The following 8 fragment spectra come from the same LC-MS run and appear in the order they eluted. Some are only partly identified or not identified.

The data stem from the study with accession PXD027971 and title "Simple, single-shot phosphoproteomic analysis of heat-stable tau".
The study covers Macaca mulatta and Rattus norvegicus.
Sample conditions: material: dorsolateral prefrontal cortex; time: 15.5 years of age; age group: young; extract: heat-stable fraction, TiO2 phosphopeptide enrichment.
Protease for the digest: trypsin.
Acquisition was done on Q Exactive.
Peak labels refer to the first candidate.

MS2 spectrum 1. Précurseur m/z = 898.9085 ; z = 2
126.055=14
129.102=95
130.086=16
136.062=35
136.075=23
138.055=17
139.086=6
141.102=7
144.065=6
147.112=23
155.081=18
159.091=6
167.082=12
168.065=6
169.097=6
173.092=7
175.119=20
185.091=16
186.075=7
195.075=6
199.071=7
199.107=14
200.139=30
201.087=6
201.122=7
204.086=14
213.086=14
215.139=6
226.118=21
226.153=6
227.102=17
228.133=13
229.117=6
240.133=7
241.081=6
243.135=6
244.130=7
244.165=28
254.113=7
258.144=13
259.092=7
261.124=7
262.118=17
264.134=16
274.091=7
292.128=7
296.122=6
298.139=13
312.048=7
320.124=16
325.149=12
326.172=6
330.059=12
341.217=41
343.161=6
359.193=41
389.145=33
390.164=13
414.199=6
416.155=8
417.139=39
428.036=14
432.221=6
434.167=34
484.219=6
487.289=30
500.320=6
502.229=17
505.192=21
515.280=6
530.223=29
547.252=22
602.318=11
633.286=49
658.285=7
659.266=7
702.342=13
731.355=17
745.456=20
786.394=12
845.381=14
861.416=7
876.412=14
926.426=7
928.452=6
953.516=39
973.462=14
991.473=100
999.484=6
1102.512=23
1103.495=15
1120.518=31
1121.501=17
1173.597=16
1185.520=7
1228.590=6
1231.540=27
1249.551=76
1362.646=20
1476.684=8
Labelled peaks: no assignments
Candidates: unidentified
Precursor neutral mass: 1795.802 Da

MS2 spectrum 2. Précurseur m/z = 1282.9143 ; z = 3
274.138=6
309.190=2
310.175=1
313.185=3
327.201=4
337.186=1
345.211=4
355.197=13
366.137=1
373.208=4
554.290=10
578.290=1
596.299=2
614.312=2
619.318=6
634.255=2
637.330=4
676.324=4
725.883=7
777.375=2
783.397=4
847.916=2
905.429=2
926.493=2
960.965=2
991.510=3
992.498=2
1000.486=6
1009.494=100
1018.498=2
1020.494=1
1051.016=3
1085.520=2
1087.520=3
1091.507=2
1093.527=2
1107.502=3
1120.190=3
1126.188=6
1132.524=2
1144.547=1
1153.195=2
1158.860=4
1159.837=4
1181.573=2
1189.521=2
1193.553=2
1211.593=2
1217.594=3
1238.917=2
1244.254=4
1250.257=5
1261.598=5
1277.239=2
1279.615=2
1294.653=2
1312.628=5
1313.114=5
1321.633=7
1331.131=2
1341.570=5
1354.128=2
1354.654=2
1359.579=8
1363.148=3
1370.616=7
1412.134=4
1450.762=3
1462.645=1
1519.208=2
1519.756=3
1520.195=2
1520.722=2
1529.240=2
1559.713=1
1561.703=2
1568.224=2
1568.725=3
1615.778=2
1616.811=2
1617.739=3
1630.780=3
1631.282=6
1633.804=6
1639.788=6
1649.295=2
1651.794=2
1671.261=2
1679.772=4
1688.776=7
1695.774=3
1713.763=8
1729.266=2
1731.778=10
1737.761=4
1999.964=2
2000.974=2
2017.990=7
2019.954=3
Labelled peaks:
ion	m/z
y_6	676.324
y_7 +T	777.375
y_8 +Q	905.429
y_9 +L	1018.498
y_10 +Y	1181.573
y_11 +L	1294.653
y_12 +R	1450.762
y_12²⁺	725.883
y_13²⁺ +D	783.397
y_14²⁺ +E	847.916
y_16²⁺ +PE	960.965
y_17 +P	2017.990
y_17²⁺	1009.494
y_23²⁺	1370.616
y_30²⁺	1737.761
b_3 +ATT	274.138
b_4 +V	373.208
b_7 +PGS	614.312
b_10 +PSK	926.493
b_11 +T[Phospho]	1107.502
b_14 +PEE	1462.645
b_15 +V	1561.703
y_17-H2O	1999.964
y_17-NH3	2000.974
y_18-H3PO4²⁺	1051.016
y_23-H3PO4²⁺	1321.633
y_24-H3PO4²⁺	1412.134
y_27-H3PO4²⁺	1568.224
y_30-H3PO4²⁺	1688.776
y_30-NH3²⁺	1729.266
b_4-H2O	355.197
b_7-H2O	596.299
b_17-H3PO4	1731.778
b_31-H3PO4²⁺	1679.772
a_4	345.211
precursor-H3PO4³⁺	1250.257
precursor-NH3³⁺	1277.239
PSK internal	313.185
PGSPSK internal	554.290
y_27-H3PO4²⁺ iso1	1568.725
Candidates:
1. ATTVPGSPSKT[Phospho]PEEVST[Phospho]PPEEDRLYLQTPTSSER	95%
Calculated mass: 3845.7286 Da | Precursor error: -1.9 ppm | Precursor neutral mass: 3845.721 Da

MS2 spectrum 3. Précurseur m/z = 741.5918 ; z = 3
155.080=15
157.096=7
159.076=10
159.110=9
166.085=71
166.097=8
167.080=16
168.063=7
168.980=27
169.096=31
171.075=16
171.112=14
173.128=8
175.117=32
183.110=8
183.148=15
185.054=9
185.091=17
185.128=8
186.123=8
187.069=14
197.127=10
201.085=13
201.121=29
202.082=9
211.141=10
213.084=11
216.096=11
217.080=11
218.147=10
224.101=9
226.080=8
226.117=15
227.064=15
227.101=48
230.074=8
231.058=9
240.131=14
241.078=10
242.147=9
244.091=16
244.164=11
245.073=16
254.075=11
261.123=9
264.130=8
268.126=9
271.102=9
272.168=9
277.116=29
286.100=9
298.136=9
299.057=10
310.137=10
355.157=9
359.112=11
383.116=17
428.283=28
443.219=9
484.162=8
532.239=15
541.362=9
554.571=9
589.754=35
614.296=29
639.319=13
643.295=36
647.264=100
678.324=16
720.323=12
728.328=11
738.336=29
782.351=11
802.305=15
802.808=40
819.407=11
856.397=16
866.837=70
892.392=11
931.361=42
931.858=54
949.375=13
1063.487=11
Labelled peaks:
ion	m/z
y_1 +F	166.085
b_6	819.407
b_8 +ED	1063.487
b_8²⁺	532.239
b_9²⁺ +D	589.754
b_10²⁺ +D	647.264
y_2-H2O	277.116
Candidates:
1. YREVRDEDDDWS[Phospho]S[Phospho]DEF	70%
Precursor neutral mass: 2221.754 Da

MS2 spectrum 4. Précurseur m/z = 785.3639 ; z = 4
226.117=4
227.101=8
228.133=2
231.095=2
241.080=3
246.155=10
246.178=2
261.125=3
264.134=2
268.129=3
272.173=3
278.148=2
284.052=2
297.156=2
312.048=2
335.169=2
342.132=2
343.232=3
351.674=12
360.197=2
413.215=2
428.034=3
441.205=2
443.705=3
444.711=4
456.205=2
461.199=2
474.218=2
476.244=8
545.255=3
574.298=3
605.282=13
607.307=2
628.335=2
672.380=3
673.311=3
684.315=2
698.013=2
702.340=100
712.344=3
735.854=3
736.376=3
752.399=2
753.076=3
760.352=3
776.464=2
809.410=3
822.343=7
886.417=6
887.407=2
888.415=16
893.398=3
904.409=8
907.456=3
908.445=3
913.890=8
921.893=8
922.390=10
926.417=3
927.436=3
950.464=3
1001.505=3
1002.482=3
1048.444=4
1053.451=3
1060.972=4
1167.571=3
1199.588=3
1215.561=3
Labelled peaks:
ion	m/z
y_2 +AR	246.155
y_4 +TE	476.244
y_5 +E	605.282
y_6 +P	702.340
y_6²⁺	351.674
y_7 +W	888.415
y_7²⁺	444.711
y_8 +L	1001.505
y_10 +PT	1199.588
b_4	474.218
b_5 +A	545.255
b_6 +Q	673.311
b_7 +S	760.352
b_17²⁺	921.893
b_4-H2O	456.205
b_9-H3PO4	926.417
PE internal	227.101
ET internal	231.095
b_17²⁺ iso1	922.390
Candidates:
1. SEKEAQSPS[Phospho]PPHPVSM[Oxidation]GPPTLWPETEAR	60%
2. SEKEAQSPSPPHPVS[Phospho]M[Oxidation]GPPTLWPETEAR	15%
3. SEKEAQS[Phospho]PSPPHPVSM[Oxidation]GPPTLWPETEAR	10%
The fragments leave the site open.
Precursor neutral mass: 3137.426 Da

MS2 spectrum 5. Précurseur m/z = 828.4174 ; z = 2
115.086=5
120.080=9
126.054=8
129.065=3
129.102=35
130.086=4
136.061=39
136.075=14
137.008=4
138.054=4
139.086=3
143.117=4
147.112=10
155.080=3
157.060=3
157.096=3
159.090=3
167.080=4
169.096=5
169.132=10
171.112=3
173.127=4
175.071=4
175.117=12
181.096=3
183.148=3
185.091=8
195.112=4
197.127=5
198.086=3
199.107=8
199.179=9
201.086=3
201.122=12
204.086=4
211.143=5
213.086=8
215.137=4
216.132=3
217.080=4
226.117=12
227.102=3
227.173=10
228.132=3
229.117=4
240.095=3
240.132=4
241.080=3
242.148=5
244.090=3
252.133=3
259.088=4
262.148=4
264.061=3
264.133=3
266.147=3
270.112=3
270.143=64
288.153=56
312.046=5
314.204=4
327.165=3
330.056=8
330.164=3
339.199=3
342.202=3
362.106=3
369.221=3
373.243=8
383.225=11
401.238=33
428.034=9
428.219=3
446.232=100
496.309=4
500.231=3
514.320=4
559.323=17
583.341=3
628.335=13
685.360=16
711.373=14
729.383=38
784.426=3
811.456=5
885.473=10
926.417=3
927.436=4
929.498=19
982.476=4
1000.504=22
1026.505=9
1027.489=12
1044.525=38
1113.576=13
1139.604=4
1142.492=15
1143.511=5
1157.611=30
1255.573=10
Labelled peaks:
ion	m/z
y_1 +R	175.117
y_2 +S	262.148
y_4 +PS	446.232
y_5 +I	559.323
y_8 +VTS[Phospho]	926.417
y_9 +T	1027.489
y_10 +D	1142.492
y_11 +L	1255.573
b_2 +SS	175.071
b_3 +L	288.153
b_4 +L	401.238
b_5 +L	514.320
y_4-H2O	428.219
y_6-H3PO4	628.335
y_7-H3PO4	729.383
y_9-H3PO4	929.498
y_10-H3PO4	1044.525
y_11-H3PO4	1157.611
b_2-H2O	157.060
b_3-H2O	270.143
b_4-H2O	383.225
b_5-H2O	496.309
b_8-H2O	811.456
a_4	373.243
PS-CO internal	157.096
PS-H2O internal	167.080
SL-CO internal	173.127
IP-CO internal	183.148
PS internal	185.091
LL-CO internal	199.179
SL internal	201.122
IP internal	211.143
DT internal	217.080
LL internal	227.173
LD internal	229.117
SLL internal	314.204
LDT internal	330.164
LLD internal	342.202
Candidates:
1. SSLLLDTVTS[Phospho]IPSSR	98%
Calculated mass: 1654.8179 Da | Precursor error: +1.4 ppm | Precursor neutral mass: 1654.820 Da

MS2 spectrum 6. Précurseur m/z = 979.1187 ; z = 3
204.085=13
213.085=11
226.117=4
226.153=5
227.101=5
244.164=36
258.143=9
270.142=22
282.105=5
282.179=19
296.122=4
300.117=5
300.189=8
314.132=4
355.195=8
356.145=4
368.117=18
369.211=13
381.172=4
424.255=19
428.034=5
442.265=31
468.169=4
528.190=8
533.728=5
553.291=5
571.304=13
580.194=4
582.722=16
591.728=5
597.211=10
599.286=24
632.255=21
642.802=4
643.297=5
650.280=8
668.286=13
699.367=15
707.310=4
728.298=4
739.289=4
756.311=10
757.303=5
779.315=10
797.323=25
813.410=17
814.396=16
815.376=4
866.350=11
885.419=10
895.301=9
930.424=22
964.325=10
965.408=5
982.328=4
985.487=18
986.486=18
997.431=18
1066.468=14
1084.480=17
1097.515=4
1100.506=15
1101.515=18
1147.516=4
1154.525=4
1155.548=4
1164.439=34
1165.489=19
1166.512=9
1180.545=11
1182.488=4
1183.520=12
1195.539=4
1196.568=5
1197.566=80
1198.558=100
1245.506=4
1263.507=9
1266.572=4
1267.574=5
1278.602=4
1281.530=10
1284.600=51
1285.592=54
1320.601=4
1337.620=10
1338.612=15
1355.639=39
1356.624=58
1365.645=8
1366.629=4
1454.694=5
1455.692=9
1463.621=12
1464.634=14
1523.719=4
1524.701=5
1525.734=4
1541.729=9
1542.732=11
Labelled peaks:
ion	m/z
y_2 +PK	244.164
y_4 +PT	442.265
y_5 +E	571.304
y_6 +Q	699.367
y_7 +N	813.410
y_9 +TA	985.487
y_10 +D	1100.506
y_11 +P	1197.566
y_11²⁺	599.286
y_12 +S	1284.600
y_12²⁺	642.802
y_13 +A	1355.639
y_14 +V	1454.694
y_15 +S	1541.729
b_3 +SLS[Phospho]	368.117
b_5 +PD	580.194
b_8 +DAE	895.301
b_9 +S	982.328
b_12 +LSV	1281.530
y_2-H2O	226.153
y_4-H2O	424.255
y_5-H2O	553.291
y_11-NH3	1180.545
y_12-H2O	1266.572
y_12-NH3	1267.574
y_13-H2O	1337.620
y_13-NH3	1338.612
y_15-H2O	1523.719
y_15-NH3	1524.701
b_3-H3PO4	270.142
b_7-H3PO4	668.286
b_8-H3PO4	797.323
b_9-H2O	964.325
b_10-H3PO4	997.431
b_11-H3PO4	1084.480
b_11-H2O	1164.439
b_12-H3PO4	1183.520
b_12-H2O	1263.507
b_14-H2O	1463.621
PD internal	213.085
EP internal	227.101
SVA internal	258.143
SPD-H2O internal	282.105
LSV-H2O internal	282.179
PDT-H2O internal	296.122
SPD internal	300.117
LSV internal	300.189
PDT internal	314.132
VASP internal	355.195
PDDAE internal	528.190
y_12²⁺ iso1	643.297
y_9 iso1	986.486
y_10 iso1	1101.515
b_14-H2O iso1	1464.634
y_15 iso1	1542.732
Candidates:
1. SLS[Phospho]PDDAESLSVLSVASPDTANQEPTPK	85%
2. S[Phospho]LSPDDAESLSVLSVASPDTANQEPTPK	15%
The fragments leave the site open.
Calculated mass: 2934.3383 Da | Precursor error: -1.4 ppm | Precursor neutral mass: 2934.334 Da

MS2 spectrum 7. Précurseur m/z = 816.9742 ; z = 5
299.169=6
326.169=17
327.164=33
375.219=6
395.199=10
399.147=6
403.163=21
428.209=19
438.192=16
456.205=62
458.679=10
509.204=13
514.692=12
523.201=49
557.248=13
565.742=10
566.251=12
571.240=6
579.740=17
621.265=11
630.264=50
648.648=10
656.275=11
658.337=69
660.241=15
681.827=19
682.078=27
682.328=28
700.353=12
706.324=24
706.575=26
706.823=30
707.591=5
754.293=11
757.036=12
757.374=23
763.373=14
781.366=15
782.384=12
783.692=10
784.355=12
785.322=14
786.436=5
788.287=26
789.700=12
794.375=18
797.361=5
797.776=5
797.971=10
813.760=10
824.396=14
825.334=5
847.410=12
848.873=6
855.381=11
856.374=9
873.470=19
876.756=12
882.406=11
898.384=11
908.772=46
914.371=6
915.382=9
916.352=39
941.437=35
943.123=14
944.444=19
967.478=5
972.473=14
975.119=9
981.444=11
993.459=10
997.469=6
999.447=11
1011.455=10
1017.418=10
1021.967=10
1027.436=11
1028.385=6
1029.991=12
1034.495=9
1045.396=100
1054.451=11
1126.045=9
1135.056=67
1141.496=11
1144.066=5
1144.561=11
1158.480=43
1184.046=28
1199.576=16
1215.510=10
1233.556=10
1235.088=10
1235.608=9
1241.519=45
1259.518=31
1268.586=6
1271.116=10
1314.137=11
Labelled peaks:
ion	m/z
y_3 +DLK	375.219
y_6 +PGE	658.337
y_7 +K	786.436
y_8 +S	873.470
y_20²⁺	1184.046
y_20³⁺	789.700
y_25³⁺	941.437
y_26³⁺ +T	975.119
b_5	660.241
b_6 +Q	788.287
b_7 +Q	916.352
b_7²⁺	458.679
b_8 +E	1045.396
b_8²⁺	523.201
b_9 +L	1158.480
b_9²⁺	579.740
b_10 +T	1259.518
b_10²⁺	630.264
b_26³⁺	1027.436
y_15-NH3²⁺	898.384
y_17-H3PO4²⁺	972.473
y_18-H3PO4²⁺	1029.991
y_20-H3PO4²⁺	1135.056
y_21-H3PO4²⁺	1199.576
y_22-H3PO4²⁺	1235.088
y_24-H3PO4²⁺	1314.137
b_8-NH3	1028.385
b_8-NH3²⁺	514.692
b_9-NH3²⁺	571.240
b_10-H2O	1241.519
b_10-H2O²⁺	621.265
b_14-H2O²⁺	784.355
b_15-H2O²⁺	848.873
b_18-H2O²⁺	1011.455
precursor-H3PO4⁵⁺	797.361
PLD internal	326.169
PSAA internal	327.164
PGED internal	399.147
PSAAE internal	456.205
HDQQ internal	509.204
Candidates:
1. MEFHDQQELTPSAAEPLDTKEEES[Phospho]EKQSKPGEDLK	55%
2. MEFHDQQELTPSAAEPLDT[Phospho]KEEESEKQSKPGEDLK	20%
3. MEFHDQQELTPSAAEPLDTKEEESEKQS[Phospho]KPGEDLK	10%
The fragments leave the site open.
Precursor neutral mass: 4079.835 Da

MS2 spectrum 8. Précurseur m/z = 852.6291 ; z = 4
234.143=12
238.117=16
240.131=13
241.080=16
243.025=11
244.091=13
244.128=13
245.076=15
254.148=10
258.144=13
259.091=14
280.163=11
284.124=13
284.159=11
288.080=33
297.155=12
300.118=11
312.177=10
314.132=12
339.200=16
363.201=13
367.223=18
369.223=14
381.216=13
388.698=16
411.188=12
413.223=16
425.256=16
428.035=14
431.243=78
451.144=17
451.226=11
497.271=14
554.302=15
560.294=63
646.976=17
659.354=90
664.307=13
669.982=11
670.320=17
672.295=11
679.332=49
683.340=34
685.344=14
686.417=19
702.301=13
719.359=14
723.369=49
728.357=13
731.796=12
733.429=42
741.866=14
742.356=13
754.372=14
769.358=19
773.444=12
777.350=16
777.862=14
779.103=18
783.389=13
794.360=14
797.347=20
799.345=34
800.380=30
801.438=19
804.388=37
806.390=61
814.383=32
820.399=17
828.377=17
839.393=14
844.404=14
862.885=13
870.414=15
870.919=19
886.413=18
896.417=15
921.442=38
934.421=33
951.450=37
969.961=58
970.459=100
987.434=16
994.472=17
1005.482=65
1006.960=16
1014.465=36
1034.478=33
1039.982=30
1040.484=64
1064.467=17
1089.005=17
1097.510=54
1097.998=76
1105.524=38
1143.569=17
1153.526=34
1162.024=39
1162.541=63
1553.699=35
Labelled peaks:
ion	m/z
y_2 +HR	312.177
y_3 +L	425.256
y_4 +E	554.302
y_5 +E	683.340
y_6 +M	814.383
y_8 +AE	1014.465
y_11²⁺ +RQA	685.344
y_12²⁺ +L	741.866
y_13²⁺ +E	806.390
y_14²⁺ +E	870.919
y_15²⁺ +T	921.442
y_16²⁺ +P	969.961
y_16³⁺	646.976
y_18²⁺ +AS[Phospho]	1089.005
b_9	987.434
y_6-NH3	797.347
y_18-H3PO4²⁺	1039.982
y_19-H3PO4²⁺	1097.510
y_20-H3PO4²⁺	1162.024
b_7-H3PO4	679.332
y_16²⁺ iso1	970.459
y_18-H3PO4²⁺ iso1	1040.484
Candidates:
1. TPPSNLS[Phospho]PIEDAS[Phospho]PTEELRQAAEMEELHR	40%
2. T[Phospho]PPSNLSPIEDAS[Phospho]PTEELRQAAEMEELHR	40%
3. TPPS[Phospho]NLSPIEDAS[Phospho]PTEELRQAAEMEELHR	15%
The fragments leave the site open.
Precursor neutral mass: 3406.487 Da